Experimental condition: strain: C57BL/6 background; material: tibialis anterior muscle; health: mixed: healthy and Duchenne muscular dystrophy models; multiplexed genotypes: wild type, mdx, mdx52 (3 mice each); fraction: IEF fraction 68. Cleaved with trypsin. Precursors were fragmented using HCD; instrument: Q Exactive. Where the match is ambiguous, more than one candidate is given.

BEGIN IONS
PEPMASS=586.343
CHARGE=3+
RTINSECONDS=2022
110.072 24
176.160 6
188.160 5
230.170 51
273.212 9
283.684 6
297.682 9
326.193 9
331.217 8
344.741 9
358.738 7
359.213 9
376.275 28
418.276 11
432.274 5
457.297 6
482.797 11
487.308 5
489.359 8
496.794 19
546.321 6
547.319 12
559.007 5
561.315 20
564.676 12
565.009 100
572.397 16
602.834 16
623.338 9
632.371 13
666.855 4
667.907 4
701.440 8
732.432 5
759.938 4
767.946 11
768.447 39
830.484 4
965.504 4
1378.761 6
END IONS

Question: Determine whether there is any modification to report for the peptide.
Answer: Affirmative: a TMT 6/10/11-plex tag on the N-terminus, a TMT 6/10/11-plex tag on K2, oxidation on M6 and a TMT 6/10/11-plex tag on K8.

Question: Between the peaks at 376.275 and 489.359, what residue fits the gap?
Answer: A residue mass of 113.084, that of leucine or isoleucine (L/I), matches the observed gap of 113.084.

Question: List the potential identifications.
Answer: [TMT6plex]-EK[TMT6plex]FEEM[Oxidation]IK[TMT6plex]
Assignment confidence: 99%

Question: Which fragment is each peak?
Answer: y(1) = 376.275; y(2) = 489.359; b(1) = 359.213; b(2)++ = 358.738; b(3)++ = 432.274; b(4)++ = 496.794; b(5)++ = 561.315; y(3)-CH4SO = 572.397; y(4)-CH4SO = 701.440; y(5)-CH4SO = 830.484; a(1) = 331.217; prec-CH4SO+++ = 565.009; tag ion = 230.170

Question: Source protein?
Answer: T-complex protein 1 subunit epsilon (Cct5, P80316), residues 283 to 290.

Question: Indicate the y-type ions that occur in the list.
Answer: y1 and y2.

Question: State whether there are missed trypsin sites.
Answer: The enzyme failed to cut after K2, giving a count of 1.

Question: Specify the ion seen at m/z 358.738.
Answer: m/z 358.738, ion b(2)++, the first 2 residues (EK), charge 2+.